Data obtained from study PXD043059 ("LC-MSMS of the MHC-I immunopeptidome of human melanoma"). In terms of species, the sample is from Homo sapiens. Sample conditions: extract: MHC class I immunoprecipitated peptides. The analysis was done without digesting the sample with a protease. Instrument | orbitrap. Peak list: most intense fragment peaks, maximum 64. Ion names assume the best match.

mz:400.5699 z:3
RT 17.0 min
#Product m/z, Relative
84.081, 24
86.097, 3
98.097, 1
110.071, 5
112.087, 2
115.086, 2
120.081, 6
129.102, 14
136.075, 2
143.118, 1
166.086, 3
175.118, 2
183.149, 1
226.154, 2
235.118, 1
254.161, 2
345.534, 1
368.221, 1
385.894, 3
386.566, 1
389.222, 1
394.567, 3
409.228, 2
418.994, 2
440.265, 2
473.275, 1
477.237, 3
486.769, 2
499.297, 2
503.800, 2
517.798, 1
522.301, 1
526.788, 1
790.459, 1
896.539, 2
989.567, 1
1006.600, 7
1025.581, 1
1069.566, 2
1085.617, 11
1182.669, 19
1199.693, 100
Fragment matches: 175.118 y1, 477.237 y4, 989.567 y8, 368.221 y9^3, 1025.581 b9, 486.769 y8-NH3^2, 1085.617 y9-NH3, 183.149 a2, 394.567 precursor-H2O^3, 1199.693 precursor, 86.097 imm(L/I), 112.087 imm(R-NH3)
Top candidate: PIRRTVNSTR, 90%
PTMs: none | Chemical formula: C49H90N20O15 | Precursor error: -1.3 ppm | Bonds covered: 4 of 9 | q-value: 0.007 | From protein: Heterochromatin protein 1-binding protein 3 (HP1BP3, Q5SSJ5) | Protein's organism: Homo sapiens | Order not fixed by the main ion series: R3-V6, N7-T9